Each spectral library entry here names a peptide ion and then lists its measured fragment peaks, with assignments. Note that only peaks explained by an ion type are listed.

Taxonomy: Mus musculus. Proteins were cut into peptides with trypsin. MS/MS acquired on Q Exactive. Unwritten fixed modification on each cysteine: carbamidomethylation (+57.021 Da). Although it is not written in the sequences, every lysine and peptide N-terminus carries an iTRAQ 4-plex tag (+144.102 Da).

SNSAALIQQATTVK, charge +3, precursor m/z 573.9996
101.071 [10] (immonium Q)
145.108 [13] (tag ion)
242.150 [8] (internal IQ)
257.124 [7] (internal QQ)
291.215 [63] (y1)
387.236 [3] (y6-H2O++)
390.283 [29] (y2)
415.206 [5] (b3-H2O)
433.217 [6] (b3)
451.265 [6] (y7-H2O++)
476.259 [4] (a4)
486.243 [13] (b4-H2O)
491.331 [21] (y3)
504.254 [31] (b4)
592.379 [37] (y4)
645.406 [6] (y5-H2O)
660.381 [10] (a6)
663.416 [28] (y5)
688.375 [100] (b6)
773.464 [5] (y6-H2O)
774.450 [9] (y6-NH3)
791.475 [10] (y6)
801.460 [19] (b7)
902.509 [8] (y7-NH3)
919.535 [5] (y7)
929.518 [4] (b8)
P(correct): 0.99

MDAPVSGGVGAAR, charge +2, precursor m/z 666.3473
145.108 [27] (tag ion)
158.092 [6] (y1-NH3)
169.134 [7] (internal PV-CO)
175.119 [33] (y1)
197.128 [3] (internal PV)
229.129 [6] (y2-NH3)
246.156 [7] (y2)
248.154 [8] (a1)
276.150 [8] (b1)
317.192 [2] (y3)
357.188 [6] (y4-NH3)
374.215 [6] (y4)
391.177 [76] (b2)
398.202 [3] (internal PVSGG)
434.219 [9] (a3)
462.214 [32] (b3)
473.283 [3] (y5)
513.277 [3] (y6-NH3)
530.304 [4] (y6)
559.268 [6] (b4)
587.322 [13] (y7)
657.335 [5] (prec-H2O++)
658.334 [6] (b5)
674.357 [27] (y8)
773.425 [13] (y9)
852.469 [4] (y10-H2O)
859.404 [5] (b8)
870.479 [100] (y10)
923.502 [3] (y11-H2O)
941.516 [73] (y11)
1056.544 [40] (y12)
P(correct): 0.99

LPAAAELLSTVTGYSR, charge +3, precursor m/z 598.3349
102.055 [15] (immonium E)
136.076 [39] (immonium Y)
145.108 [21] (tag ion)
175.119 [26] (y1)
230.198 [8] (a1)
240.134 [10] (internal PAA)
258.193 [22] (b1)
426.284 [8] (b3)
440.214 [16] (internal PAAAE)
482.235 [20] (y4)
497.321 [28] (b4)
568.358 [52] (b5)
583.283 [43] (y5)
682.350 [23] (y6)
697.401 [100] (b6)
783.400 [18] (y7)
810.485 [31] (b7)
870.431 [47] (y8)
983.518 [14] (y9)
P(correct): 0.99